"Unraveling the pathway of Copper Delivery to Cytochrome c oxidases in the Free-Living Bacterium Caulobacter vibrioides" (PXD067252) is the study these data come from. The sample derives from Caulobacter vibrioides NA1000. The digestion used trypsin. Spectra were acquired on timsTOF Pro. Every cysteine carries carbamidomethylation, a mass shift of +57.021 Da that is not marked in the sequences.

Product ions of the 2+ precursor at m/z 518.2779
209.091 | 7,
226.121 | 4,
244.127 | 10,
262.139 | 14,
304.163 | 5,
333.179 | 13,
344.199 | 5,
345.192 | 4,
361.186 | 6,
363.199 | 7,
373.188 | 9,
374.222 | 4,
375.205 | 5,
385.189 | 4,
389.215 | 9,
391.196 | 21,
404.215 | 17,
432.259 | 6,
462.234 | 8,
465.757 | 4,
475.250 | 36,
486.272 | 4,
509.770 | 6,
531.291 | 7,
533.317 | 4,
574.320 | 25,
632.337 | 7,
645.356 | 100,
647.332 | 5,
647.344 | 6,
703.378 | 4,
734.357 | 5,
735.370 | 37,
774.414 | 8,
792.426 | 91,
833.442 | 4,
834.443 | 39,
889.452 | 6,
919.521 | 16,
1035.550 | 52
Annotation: {"y2": 262.139, "y3": 333.179, "y4": 404.215, "y5": 475.250, "y6": 574.320, "y7": 645.356, "y8": 792.426, "b2": 244.127, "b3": 391.196, "b4": 462.234, "b6": 632.337, "b7": 703.378, "b8": 774.414, "b2-H2O": 226.121, "b3-H2O": 373.188, "a3": 363.199, "p-NH3^2": 509.770, "p": 1035.550, "int. FAVA": 389.215}
Best candidate: DKFAVAAADK (prob. 0.99)
Modified residues: none | Chemical formula: C46H74N12O15 | Share of listed intensity explained: 71% | Protein match: thioredoxin-dependent peroxiredoxin (CCNA_01745, A0A0H3C7B2) | Residues: 111-120 | Species: Caulobacter vibrioides | Measured neutral mass: 1034.541 Da